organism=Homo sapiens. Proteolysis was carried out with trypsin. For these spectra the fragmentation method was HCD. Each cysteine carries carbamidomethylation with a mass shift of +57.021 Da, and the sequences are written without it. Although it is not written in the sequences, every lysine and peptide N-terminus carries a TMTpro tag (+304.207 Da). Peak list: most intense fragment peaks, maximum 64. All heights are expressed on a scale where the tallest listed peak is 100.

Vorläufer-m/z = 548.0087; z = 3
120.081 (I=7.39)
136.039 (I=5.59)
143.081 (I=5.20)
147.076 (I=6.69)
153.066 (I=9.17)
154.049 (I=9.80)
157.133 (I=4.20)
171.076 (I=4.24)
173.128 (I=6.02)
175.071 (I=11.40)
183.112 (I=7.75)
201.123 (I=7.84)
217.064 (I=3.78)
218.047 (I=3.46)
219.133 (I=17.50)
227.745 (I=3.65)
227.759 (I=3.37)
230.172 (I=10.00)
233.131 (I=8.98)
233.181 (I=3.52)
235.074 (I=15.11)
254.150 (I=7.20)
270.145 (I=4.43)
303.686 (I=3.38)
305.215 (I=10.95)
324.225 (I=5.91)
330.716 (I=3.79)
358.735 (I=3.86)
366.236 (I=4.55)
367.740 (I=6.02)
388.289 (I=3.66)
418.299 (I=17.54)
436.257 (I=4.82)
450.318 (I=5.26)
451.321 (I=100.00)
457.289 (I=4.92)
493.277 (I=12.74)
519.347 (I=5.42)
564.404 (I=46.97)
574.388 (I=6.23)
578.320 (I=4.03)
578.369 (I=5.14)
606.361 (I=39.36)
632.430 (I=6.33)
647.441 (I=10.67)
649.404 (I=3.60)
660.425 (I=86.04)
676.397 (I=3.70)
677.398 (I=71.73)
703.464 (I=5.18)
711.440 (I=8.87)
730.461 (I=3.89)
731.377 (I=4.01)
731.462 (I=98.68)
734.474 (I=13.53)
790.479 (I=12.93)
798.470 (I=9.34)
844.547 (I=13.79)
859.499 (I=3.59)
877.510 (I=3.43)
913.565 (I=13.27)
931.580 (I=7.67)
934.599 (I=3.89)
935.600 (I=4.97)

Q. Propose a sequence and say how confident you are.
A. LELALSM(+15.99)IK
ID confidence: confident, 99%

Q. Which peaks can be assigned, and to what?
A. 173.128 [internal-LS-CO]; 183.112 [internal-LS-H2O]; 201.123 [internal-LS]; 217.064 [internal-SM(+15.99)-H2O]; 235.074 [internal-SM(+15.99)]; 305.215 [whole tag]; 418.299 [b1]; 451.321 [y1]; 519.347 [a2]; 564.404 [y2]; 632.430 [a3]; 647.441 [y3-CH4SO]; 660.425 [b3]; 703.464 [a4]; 711.440 [y3]; 731.462 [b4]; 734.474 [y4-CH4SO]; 798.470 [y4]; 844.547 [b5]; 913.565 [b6-H2O]; 931.580 [b6]

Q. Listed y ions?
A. y1, y2, y3 and y4.